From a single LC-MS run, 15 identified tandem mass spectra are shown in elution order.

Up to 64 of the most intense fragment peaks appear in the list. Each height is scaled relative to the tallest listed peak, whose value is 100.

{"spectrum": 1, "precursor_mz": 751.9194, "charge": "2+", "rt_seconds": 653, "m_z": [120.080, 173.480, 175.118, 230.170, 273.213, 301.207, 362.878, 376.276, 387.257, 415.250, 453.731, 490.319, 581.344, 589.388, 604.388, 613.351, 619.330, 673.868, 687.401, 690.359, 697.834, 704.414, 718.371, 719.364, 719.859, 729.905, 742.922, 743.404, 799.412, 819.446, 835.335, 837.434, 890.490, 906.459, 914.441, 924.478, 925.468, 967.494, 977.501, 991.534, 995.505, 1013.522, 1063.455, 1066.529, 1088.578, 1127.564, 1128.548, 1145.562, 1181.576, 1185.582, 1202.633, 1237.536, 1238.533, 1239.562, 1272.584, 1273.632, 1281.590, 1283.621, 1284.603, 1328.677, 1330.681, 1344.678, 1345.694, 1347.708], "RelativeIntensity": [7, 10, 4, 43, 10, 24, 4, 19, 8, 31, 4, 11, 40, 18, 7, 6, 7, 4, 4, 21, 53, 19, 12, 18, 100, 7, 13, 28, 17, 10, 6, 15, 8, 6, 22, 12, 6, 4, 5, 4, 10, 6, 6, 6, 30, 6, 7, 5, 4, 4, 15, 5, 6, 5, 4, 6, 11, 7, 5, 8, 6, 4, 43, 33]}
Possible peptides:
1. [+229.1629]-ANPTADDVNK[+229.1629]: strong, 90%
Calculated mass: 1501.8142 Da
Fragment assignments: 230.17 -> whole tag, 415.25 -> b2+, 1088.58 -> y8+, 743.40 -> p-NH3++, 301.21 -> b1+, 914.44 -> b7+, 704.41 -> y4+, 376.28 -> y1+, 589.39 -> y3+, 799.41 -> b6+, 1202.63 -> y9+, 490.32 -> y2+, 995.51 -> b8-H2O+, 819.45 -> y5+, 273.21 -> a1+, 387.26 -> a2+, 1127.56 -> b9+, 613.35 -> b4+, 1013.52 -> b8+, 991.53 -> y7+

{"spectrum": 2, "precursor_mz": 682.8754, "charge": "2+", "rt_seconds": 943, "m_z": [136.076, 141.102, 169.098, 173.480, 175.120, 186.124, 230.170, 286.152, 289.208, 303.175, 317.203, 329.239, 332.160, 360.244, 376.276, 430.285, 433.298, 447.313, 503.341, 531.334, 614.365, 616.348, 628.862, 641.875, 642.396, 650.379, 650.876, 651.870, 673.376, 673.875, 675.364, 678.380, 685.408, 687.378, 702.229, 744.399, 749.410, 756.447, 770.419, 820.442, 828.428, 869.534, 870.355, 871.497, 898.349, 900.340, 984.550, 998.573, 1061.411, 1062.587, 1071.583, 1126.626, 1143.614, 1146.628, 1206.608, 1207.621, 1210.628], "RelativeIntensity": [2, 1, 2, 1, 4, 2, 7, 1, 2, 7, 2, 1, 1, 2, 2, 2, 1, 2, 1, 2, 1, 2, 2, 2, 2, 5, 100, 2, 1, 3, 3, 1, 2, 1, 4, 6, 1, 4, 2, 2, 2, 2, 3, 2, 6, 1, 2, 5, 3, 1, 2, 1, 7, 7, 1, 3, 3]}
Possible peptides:
1. [+229.1629]-SLTM[+15.9949]AALEQR: strong, 90%
Calculated mass: 1363.7332 Da
Fragment assignments: 650.88 -> p-CH4SO++, 230.17 -> whole tag, 303.18 -> y2+, 998.57 -> b8-CH4SO+, 650.38 -> a4+, 175.12 -> y1+, 756.45 -> b6-CH4SO+, 673.88 -> p-H2O++, 869.53 -> b7-CH4SO+, 685.41 -> b5-CH4SO+, 820.44 -> b6+, 317.20 -> b1+, 984.55 -> y9-CH4SO+, 430.29 -> b2+, 770.42 -> y7-CH4SO+, 289.21 -> a1+, 531.33 -> b3+, 616.35 -> y5+, 286.15 -> y2-NH3+, 503.34 -> a3+, 687.38 -> y6+, 1062.59 -> b8+, 749.41 -> b5+, 678.38 -> b4+

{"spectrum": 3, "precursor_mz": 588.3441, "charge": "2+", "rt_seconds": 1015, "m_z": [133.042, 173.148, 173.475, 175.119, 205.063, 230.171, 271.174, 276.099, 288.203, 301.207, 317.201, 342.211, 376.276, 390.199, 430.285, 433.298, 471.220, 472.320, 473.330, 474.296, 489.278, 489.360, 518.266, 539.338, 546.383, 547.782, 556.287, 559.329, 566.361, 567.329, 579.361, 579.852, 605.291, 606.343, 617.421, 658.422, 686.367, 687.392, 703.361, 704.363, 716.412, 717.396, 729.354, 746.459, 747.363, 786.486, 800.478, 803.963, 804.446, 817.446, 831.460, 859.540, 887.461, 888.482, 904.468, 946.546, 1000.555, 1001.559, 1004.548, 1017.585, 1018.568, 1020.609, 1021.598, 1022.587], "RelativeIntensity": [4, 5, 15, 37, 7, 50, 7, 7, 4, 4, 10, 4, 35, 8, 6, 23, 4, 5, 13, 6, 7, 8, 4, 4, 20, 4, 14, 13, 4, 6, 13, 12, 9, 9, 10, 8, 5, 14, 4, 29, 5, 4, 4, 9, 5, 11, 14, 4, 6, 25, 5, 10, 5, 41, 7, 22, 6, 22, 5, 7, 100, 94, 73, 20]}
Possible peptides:
1. [+229.1629]-C[+57.0215]QSVLAIR: very strong, 99%
Calculated mass: 1174.6695 Da
Fragment assignments: 230.17 -> whole tag, 888.48 -> b6+, 175.12 -> y1+, 704.36 -> b4+, 817.45 -> b5+, 1001.56 -> b7+, 786.49 -> y7+, 605.29 -> b3+, 390.20 -> b1+, 658.42 -> y6+, 271.17 -> y2-NH3+, 472.32 -> y4+, 133.04 -> imm. C(cam), 342.21 -> y3-NH3+, 288.20 -> y2+, 518.27 -> b2+

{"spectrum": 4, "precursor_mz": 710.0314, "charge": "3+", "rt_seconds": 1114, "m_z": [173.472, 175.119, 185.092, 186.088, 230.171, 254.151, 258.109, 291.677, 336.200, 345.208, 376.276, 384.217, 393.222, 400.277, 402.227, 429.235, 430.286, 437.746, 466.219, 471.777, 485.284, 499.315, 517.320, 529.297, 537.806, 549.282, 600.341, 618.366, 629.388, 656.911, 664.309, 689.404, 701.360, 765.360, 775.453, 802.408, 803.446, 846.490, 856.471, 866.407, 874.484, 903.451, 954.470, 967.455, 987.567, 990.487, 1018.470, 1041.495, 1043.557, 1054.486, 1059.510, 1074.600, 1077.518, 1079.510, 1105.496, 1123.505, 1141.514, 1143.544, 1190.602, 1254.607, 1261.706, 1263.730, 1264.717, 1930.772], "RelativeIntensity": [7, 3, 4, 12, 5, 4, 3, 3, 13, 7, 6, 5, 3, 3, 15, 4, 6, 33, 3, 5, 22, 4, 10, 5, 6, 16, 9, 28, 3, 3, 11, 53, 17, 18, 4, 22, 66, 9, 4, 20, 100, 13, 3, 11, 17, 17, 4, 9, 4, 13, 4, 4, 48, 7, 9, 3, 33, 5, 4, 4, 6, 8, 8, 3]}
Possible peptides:
1. [+229.1629]-SLSTANAISSTTTDGGLM[+15.9949]R: very strong, 99%
Calculated mass: 2127.0681 Da
Fragment assignments: 874.48 -> b7+, 803.45 -> b6+, 689.40 -> b5+, 1077.52 -> y11-CH4SO+, 1141.51 -> y11+, 618.37 -> b4+, 802.41 -> y8-CH4SO+, 485.28 -> y5-CH4SO+, 866.41 -> y8+, 765.36 -> y7+, 701.36 -> y7-CH4SO+, 990.49 -> y10-CH4SO+, 987.57 -> b8+, 549.28 -> y5+, 903.45 -> y9-CH4SO+, 1054.49 -> y10+, 186.09 -> int(AN), 967.46 -> y9+, 664.31 -> y6+, 517.32 -> b3+, 846.49 -> a7+, 430.29 -> b2+, 230.17 -> whole tag, 856.47 -> b7-H2O+, 1074.60 -> b9+, 1254.61 -> y12+, 775.45 -> a6+, 1190.60 -> y12-CH4SO+, 1123.51 -> y11-H2O+, 175.12 -> y1+

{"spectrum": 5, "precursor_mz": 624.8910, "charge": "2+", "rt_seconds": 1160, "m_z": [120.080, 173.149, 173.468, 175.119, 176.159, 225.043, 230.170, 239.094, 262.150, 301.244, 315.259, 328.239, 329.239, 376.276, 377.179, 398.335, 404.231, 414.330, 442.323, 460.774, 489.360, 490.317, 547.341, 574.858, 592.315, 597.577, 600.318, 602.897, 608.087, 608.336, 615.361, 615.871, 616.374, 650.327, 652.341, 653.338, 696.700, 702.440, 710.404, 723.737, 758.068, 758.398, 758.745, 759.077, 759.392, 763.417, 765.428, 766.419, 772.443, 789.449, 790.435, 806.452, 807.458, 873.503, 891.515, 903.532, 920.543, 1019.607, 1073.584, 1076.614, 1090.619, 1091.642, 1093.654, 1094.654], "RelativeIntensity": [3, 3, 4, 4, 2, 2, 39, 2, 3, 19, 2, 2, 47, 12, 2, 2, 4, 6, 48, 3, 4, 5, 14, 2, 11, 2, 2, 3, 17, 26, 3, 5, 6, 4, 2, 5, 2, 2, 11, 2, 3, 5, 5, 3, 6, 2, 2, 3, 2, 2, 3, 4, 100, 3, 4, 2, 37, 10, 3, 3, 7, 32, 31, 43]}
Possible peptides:
1. [+229.1629]-VLPYGNK[+229.1629]: very strong, 99%
Calculated mass: 1247.7644 Da
Fragment assignments: 807.46 -> y5+, 442.32 -> b2+, 329.24 -> b1+, 230.17 -> whole tag, 920.54 -> y6+, 301.24 -> a1+, 547.34 -> y3+, 376.28 -> y1+, 710.40 -> y4+, 616.37 -> p-NH3++, 414.33 -> a2+, 490.32 -> y2+, 404.23 -> y5++, 873.50 -> b6+, 460.77 -> y6++, 790.44 -> y5-NH3+, 702.44 -> b4+

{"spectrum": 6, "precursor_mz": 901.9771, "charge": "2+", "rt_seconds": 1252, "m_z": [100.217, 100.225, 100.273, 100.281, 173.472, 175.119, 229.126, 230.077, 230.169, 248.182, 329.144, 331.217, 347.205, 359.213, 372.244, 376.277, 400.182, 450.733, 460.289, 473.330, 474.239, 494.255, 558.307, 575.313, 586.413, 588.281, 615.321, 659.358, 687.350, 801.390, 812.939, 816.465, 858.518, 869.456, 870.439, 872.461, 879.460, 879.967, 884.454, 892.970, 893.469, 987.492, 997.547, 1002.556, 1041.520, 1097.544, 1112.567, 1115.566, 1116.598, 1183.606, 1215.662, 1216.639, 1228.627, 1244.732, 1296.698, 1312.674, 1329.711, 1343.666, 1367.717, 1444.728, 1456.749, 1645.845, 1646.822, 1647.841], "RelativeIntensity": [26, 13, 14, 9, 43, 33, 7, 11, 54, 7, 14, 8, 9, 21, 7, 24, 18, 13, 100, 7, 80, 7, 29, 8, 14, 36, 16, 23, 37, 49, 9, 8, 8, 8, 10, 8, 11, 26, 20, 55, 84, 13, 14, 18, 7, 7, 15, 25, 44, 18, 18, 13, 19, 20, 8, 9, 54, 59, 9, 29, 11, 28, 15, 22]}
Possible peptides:
1. [+229.1629]-EDNVNVSQIDLTAR: very strong, 99%
Calculated mass: 1801.9373 Da
Fragment assignments: 460.29 -> y4+, 893.47 -> p-NH3++, 474.24 -> b2+, 1343.67 -> b10+, 892.97 -> p-H2O++, 1329.71 -> y12+, 230.17 -> whole tag, 801.39 -> b5+, 1116.60 -> y10+, 687.35 -> b4+, 588.28 -> b3+, 175.12 -> y1+, 1444.73 -> y13+, 1115.57 -> b8+, 659.36 -> a4+, 359.21 -> b1+, 1228.63 -> b9+, 1215.66 -> y11+, 1002.56 -> y9+, 329.14 -> int(DNV), 987.49 -> b7+, 1456.75 -> b11+, 230.08 -> int(DN), 1312.67 -> y12-NH3+, 347.21 -> y3+, 331.22 -> a1+, 575.31 -> y5+, 816.47 -> y7+, 229.13 -> y2-NH3+, 1097.54 -> b8-H2O+

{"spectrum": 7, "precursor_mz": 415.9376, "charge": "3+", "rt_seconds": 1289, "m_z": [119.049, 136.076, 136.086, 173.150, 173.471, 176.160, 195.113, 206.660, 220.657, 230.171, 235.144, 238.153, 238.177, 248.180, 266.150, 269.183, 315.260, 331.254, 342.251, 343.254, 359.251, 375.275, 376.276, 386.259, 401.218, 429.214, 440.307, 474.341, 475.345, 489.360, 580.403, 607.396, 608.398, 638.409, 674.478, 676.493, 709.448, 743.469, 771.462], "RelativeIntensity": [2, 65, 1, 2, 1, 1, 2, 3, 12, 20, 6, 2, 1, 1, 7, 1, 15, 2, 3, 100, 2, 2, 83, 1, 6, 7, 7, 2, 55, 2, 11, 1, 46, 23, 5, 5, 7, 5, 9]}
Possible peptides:
1. [+229.1629]-IPPAYVK[+229.1629]: very strong, 99%
Calculated mass: 1244.7898 Da
Fragment assignments: 343.25 -> b1+, 376.28 -> y1+, 136.08 -> imm. Y, 475.35 -> y2+, 608.40 -> b4+, 638.41 -> y3+, 230.17 -> whole tag, 315.26 -> a1+, 580.40 -> a4+, 771.46 -> b5+, 440.31 -> b2+, 266.15 -> int(PPA), 429.21 -> int(PPAY), 709.45 -> y4+, 743.47 -> a5+, 195.11 -> int(PP), 359.25 -> y1-NH3+, 238.18 -> y2++

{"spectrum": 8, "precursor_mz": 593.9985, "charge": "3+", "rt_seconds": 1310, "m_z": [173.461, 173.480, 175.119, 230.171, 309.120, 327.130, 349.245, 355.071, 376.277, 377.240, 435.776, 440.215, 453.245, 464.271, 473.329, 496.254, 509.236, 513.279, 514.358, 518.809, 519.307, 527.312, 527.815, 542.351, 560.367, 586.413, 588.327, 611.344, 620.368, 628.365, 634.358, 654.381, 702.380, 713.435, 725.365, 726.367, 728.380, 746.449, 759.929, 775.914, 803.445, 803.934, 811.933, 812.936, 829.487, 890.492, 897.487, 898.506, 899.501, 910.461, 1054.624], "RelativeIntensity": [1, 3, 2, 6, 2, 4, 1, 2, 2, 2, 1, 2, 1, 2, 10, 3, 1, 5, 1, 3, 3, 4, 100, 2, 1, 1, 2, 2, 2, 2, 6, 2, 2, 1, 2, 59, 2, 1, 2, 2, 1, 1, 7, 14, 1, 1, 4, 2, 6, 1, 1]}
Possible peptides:
1. [+229.1629]-FSFDPSK[+229.1629]PPGSR: very strong, 99%
Calculated mass: 1778.9721 Da
Fragment assignments: 527.82 -> y8++, 726.37 -> b4+, 634.36 -> b7++, 230.17 -> whole tag, 513.28 -> y5+, 496.25 -> y5-NH3+, 519.31 -> y8-NH3++, 518.81 -> y8-H2O++, 175.12 -> y1+, 377.24 -> b1+, 611.34 -> b3+, 702.38 -> y11++, 542.35 -> int(PSK[+229.1629]), 759.93 -> b10++, 464.27 -> b2+, 588.33 -> p-NH3+++, 1054.62 -> y8+, 803.45 -> b11++, 349.25 -> a1+, 890.49 -> p++, 435.78 -> y6++, 910.46 -> b6+

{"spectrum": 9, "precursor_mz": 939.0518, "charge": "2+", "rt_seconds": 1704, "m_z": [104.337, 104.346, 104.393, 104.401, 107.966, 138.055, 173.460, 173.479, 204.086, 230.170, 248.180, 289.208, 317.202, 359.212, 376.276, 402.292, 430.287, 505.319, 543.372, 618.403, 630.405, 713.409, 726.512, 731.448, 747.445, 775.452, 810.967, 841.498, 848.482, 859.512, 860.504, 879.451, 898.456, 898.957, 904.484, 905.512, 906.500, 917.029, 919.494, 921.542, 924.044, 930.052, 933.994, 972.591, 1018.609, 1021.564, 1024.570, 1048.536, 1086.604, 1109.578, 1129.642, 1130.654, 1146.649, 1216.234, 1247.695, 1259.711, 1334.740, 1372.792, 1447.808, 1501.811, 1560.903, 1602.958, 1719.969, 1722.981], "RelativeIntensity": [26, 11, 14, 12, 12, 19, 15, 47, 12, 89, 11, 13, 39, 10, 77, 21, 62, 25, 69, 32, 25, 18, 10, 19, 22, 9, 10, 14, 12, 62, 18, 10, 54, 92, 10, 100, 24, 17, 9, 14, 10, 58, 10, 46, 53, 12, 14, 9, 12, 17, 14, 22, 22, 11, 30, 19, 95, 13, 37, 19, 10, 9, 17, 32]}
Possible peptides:
1. [+229.1629]-SIISTQLGTELEK[+229.1629]: very strong, 99%
Calculated mass: 1876.0923 Da
Fragment assignments: 905.51 -> y6+, 1334.74 -> y10+, 230.17 -> whole tag, 376.28 -> y1+, 543.37 -> b3+, 430.29 -> b2+, 859.51 -> b6+, 930.05 -> p-H2O++, 1018.61 -> y7+, 972.59 -> b7+, 317.20 -> b1+, 1447.81 -> y11+, 618.40 -> y3+, 1247.70 -> y9+, 630.41 -> b4+, 505.32 -> y2+, 747.45 -> y4+, 1146.65 -> y8+, 1130.65 -> b9+, 402.29 -> a2+, 731.45 -> b5+, 1501.81 -> b12+, 1259.71 -> b10+, 1129.64 -> y8-NH3+, 841.50 -> b6-H2O+, 1372.79 -> b11+, 289.21 -> a1+, 848.48 -> y5+, 1560.90 -> y12+

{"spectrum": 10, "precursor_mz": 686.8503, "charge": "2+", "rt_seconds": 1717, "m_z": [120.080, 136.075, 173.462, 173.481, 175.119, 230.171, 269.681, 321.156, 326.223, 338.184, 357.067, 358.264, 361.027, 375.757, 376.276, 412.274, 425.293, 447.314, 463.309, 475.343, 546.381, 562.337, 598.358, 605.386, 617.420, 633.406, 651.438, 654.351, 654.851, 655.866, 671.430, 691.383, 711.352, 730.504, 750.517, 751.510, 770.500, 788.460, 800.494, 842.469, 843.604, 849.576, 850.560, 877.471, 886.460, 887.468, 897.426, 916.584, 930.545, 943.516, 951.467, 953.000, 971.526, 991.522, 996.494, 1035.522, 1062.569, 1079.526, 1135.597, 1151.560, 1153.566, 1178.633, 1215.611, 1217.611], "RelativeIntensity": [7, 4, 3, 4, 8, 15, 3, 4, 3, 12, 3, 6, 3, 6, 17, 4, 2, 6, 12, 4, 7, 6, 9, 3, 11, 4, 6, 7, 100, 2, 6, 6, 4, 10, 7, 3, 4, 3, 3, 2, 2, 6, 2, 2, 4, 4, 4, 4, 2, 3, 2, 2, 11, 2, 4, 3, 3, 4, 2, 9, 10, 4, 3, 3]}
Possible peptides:
1. [+229.1629]-M[+15.9949]VWPFEYR: strong, 90%
Calculated mass: 1371.6848 Da
Fragment assignments: 654.85 -> p-CH4SO++, 230.17 -> whole tag, 338.18 -> y2+, 971.53 -> b6-CH4SO+, 598.36 -> b3-CH4SO+, 175.12 -> y1+, 120.08 -> imm. F, 996.49 -> y7+, 136.08 -> imm. Y, 897.43 -> y6+, 711.35 -> y5+, 321.16 -> y2-NH3+, 1035.52 -> b6+

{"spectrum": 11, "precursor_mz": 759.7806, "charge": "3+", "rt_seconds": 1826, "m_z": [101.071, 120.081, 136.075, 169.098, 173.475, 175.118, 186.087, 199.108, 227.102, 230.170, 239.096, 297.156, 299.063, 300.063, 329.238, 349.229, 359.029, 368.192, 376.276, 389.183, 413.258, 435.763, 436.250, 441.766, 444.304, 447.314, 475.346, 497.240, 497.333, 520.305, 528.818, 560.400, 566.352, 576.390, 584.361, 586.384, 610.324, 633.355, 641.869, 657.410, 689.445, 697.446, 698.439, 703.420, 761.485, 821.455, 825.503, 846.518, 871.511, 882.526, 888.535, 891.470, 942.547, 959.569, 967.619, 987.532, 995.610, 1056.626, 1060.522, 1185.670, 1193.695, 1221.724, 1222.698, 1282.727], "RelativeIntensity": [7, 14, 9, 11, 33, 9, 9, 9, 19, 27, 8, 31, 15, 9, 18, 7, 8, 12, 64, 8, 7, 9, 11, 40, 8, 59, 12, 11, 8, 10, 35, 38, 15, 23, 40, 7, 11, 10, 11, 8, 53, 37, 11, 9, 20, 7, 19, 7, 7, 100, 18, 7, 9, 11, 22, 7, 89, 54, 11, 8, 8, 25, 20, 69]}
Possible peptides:
1. [+229.1629]-VPASLQGLPEPAQAELAK[+229.1629]: very strong, 99%
Calculated mass: 2276.3146 Da
Fragment assignments: 882.53 -> b7+, 995.61 -> b8+, 1282.73 -> y10+, 376.28 -> y1+, 447.31 -> y2+, 1056.63 -> y8+, 689.45 -> y4+, 584.36 -> b4+, 560.40 -> y3+, 697.45 -> b5+, 528.82 -> y8++, 297.16 -> int(PAQ), 230.17 -> whole tag, 1221.72 -> b10+, 967.62 -> a8+, 825.50 -> b6+, 227.10 -> int(PE), 888.54 -> y6+, 329.24 -> b1+, 566.35 -> b4-H2O+, 368.19 -> int(PAQA), 610.32 -> int(PAQAEL), 959.57 -> y7+, 641.87 -> y10++, 497.24 -> int(PAQAE), 169.10 -> int(PA), 520.31 -> y8-NH3++, 633.36 -> y10-NH3++, 186.09 -> int(QG), 199.11 -> int(PE-CO), 942.55 -> y7-NH3+, 435.76 -> y6-H2O++, 497.33 -> b3+, 1185.67 -> y9+, 871.51 -> y6-NH3+, 101.07 -> imm. Q

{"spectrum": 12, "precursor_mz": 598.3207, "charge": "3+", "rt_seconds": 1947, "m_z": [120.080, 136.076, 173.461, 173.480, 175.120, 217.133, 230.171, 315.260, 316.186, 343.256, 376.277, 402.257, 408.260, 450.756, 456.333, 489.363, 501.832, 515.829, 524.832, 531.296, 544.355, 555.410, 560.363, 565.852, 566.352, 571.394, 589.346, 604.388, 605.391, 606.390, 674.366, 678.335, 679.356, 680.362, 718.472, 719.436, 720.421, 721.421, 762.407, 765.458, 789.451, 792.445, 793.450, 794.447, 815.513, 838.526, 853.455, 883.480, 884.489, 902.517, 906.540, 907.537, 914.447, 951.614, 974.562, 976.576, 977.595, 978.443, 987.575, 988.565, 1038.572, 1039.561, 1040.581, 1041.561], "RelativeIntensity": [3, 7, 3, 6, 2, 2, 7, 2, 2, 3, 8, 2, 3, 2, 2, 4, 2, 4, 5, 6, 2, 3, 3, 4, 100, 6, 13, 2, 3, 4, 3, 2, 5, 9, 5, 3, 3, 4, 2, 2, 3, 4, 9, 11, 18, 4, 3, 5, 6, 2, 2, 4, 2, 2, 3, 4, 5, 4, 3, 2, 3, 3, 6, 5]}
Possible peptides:
1. [+229.1629]-TAEM[+15.9949]QGDPFGLLLR: strong, 90%
Calculated mass: 1791.9392 Da
Fragment assignments: 815.51 -> y7+, 230.17 -> whole tag, 531.30 -> b3+, 571.39 -> y5+, 718.47 -> y6+, 978.44 -> b7+, 408.26 -> y7++, 987.58 -> y9+, 120.08 -> imm. F, 678.34 -> b4+, 402.26 -> b2+, 914.45 -> b7-CH4SO+, 175.12 -> y1+

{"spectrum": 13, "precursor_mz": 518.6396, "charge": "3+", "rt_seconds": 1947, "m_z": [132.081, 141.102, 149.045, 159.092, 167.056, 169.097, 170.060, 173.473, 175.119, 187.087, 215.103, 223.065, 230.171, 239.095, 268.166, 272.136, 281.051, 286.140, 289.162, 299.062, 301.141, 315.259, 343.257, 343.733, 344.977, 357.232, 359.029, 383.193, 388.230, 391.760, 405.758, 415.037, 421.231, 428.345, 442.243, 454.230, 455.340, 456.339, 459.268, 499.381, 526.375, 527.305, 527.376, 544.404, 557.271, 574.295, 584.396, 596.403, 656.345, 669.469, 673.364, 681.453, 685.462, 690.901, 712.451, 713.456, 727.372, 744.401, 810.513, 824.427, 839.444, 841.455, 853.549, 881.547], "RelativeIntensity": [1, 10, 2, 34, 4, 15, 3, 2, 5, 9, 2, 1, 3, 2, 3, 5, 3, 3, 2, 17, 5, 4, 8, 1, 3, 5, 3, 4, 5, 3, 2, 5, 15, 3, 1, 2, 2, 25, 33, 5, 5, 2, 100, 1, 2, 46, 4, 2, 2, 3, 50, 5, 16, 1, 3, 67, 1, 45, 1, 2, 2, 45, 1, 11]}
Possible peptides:
1. [+229.1629]-LLAWPAVDAVNR: very strong, 99%
Calculated mass: 1552.8929 Da
Fragment assignments: 527.38 -> b3+, 713.46 -> b4+, 673.36 -> y6+, 574.30 -> y5+, 744.40 -> y7+, 841.46 -> y8+, 159.09 -> imm. W, 459.27 -> y4+, 456.34 -> b2+, 685.46 -> a4+, 421.23 -> y8++, 169.10 -> int(PA), 881.55 -> b6+, 141.10 -> int(PA-CO), 343.26 -> b1+, 388.23 -> y3+, 499.38 -> a3+, 272.14 -> y2-NH3+, 175.12 -> y1+, 383.19 -> int(PAVD), 315.26 -> a1+, 268.17 -> int(PAV), 230.17 -> whole tag, 428.35 -> a2+, 286.14 -> int(AVD), 289.16 -> y2+, 557.27 -> y5-NH3+, 454.23 -> int(PAVDA), 824.43 -> y8-NH3+, 215.10 -> int(VD), 853.55 -> a6+, 727.37 -> y7-NH3+, 442.24 -> y4-NH3+, 810.51 -> b5+

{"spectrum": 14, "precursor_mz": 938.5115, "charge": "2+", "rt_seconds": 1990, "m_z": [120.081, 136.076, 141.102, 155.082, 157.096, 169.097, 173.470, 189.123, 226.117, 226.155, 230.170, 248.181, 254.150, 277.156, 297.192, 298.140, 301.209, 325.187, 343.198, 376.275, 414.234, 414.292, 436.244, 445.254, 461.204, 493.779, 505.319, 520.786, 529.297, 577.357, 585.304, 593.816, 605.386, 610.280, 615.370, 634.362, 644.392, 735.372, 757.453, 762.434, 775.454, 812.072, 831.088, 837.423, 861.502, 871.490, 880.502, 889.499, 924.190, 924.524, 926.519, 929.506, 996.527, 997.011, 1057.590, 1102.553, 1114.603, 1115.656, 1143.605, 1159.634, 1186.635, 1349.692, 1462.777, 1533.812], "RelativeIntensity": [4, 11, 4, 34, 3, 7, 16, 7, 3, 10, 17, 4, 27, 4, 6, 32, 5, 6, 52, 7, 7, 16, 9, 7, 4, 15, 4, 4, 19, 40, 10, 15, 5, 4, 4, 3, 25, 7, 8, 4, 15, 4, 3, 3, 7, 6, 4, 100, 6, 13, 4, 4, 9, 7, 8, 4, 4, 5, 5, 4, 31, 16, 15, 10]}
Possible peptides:
1. [+229.1629]-GVTQFYAFVEEK[+229.1629]: strong, 90%
Calculated mass: 1875.0184 Da
Fragment assignments: 230.17 -> whole tag, 136.08 -> imm. Y, 996.53 -> b7+, 376.28 -> y1+, 1143.61 -> b8+, 880.50 -> y5+, 120.08 -> imm. F, 762.43 -> b5+, 615.37 -> b4+, 929.51 -> p-H2O++, 505.32 -> y2+, 1114.60 -> y7+, 634.36 -> y3+

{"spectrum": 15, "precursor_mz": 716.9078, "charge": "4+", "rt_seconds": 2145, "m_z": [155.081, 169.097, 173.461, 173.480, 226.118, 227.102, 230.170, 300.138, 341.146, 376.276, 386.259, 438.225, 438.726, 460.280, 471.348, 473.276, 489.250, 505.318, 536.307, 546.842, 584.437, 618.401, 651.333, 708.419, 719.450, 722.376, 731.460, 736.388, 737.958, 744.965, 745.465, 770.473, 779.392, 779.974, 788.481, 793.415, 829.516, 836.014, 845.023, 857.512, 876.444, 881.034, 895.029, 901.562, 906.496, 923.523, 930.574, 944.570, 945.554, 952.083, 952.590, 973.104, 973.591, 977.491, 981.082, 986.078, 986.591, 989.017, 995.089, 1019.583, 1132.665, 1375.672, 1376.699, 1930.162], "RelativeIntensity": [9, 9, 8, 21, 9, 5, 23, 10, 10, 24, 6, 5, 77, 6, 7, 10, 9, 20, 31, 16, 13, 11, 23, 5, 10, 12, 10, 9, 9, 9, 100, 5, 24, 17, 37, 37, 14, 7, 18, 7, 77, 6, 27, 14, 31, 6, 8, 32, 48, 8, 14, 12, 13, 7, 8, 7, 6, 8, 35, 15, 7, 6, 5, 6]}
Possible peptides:
1. [+229.1629]-VMFEGILLK[+229.1629]PAMVTPGADC[+57.0215]K[+229.1629]: very strong, 99%
Calculated mass: 2863.5982 Da
Fragment assignments: 745.47 -> b9++, 876.44 -> y6+, 438.73 -> y6++, 793.42 -> b5+, 995.09 -> b14++, 944.57 -> b13++, 906.50 -> b6+, 536.31 -> y2+, 895.03 -> b12++, 376.28 -> y1+, 779.39 -> y5+, 230.17 -> whole tag, 651.33 -> y3+, 1019.58 -> b7+, 829.52 -> b11++, 584.44 -> int(LLK[+229.1629]), 722.38 -> y4+, 341.15 -> int(PGAD), 300.14 -> int(PAM), 155.08 -> int(PG), 736.39 -> b4+, 489.25 -> y7++, 226.12 -> int(PGA), 169.10 -> int(PA), 986.08 -> b14-H2O++, 471.35 -> int(LK[+229.1629]), 977.49 -> y7+, 1132.67 -> b8+, 460.28 -> b2+, 923.52 -> y13++

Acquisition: This one is from Chlamydomonas reinhardtii. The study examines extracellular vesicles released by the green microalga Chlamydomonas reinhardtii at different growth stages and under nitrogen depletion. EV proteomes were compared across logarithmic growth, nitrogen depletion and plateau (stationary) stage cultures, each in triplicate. Conditions of this sample: material: extracellular vesicles from culture medium. Proteolysis: trypsin. Instrument: Orbitrap Fusion, HCD.